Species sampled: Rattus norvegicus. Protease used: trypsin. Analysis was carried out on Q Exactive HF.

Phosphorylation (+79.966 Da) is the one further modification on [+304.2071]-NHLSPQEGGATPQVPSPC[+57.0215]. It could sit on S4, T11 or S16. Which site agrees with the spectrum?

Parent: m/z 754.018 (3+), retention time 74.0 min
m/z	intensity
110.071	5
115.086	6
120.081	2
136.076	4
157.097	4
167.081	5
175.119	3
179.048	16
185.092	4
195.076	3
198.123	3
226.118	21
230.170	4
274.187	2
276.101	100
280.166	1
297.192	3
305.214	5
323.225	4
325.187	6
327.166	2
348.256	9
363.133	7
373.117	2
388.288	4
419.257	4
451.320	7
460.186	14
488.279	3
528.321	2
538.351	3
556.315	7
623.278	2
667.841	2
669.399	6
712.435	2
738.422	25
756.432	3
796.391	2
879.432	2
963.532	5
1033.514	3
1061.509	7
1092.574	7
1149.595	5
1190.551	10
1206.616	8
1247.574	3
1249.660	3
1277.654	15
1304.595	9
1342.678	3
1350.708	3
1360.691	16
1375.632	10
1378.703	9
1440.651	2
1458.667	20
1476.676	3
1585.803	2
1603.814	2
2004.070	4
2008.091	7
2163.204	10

[+304.2071]-NHLS[+79.9663]PQEGGATPQVPSPC[+57.0215], modified at S4. Judged by b7 at 1190.551, b9 at 1304.595 and b10 at 1375.632, the fit is to S4 and not to T11. Checked against y4 at 460.186, b7 at 1190.551 and b10 at 1375.632: S4 fits, no fit for S16.

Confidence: high
Explained peaks:
179.048	y1
276.101	y2
363.133	y3
460.186	y4
419.257	b1
556.315	b2
669.399	b3
1061.509	b6
1190.551	b7
1247.574	b8
1304.595	b9
1375.632	b10
1476.676	b11
738.422	b4-H3PO4
963.532	b6-H3PO4
1092.574	b7-H3PO4
1149.595	b8-H3PO4
1206.616	b9-H3PO4
1277.654	b10-H3PO4
1378.703	b11-H3PO4
1458.667	b11-H2O
1603.814	b13-H3PO4
528.321	a2
1033.514	a6
157.097	internal-PS-CO
167.081	internal-PS-H2O
185.092	internal-PS
198.123	internal-PQ-CO
226.118	internal-PQ
325.187	internal-PQV
327.166	internal-TPQ
110.071	immonium H
305.214	tag ion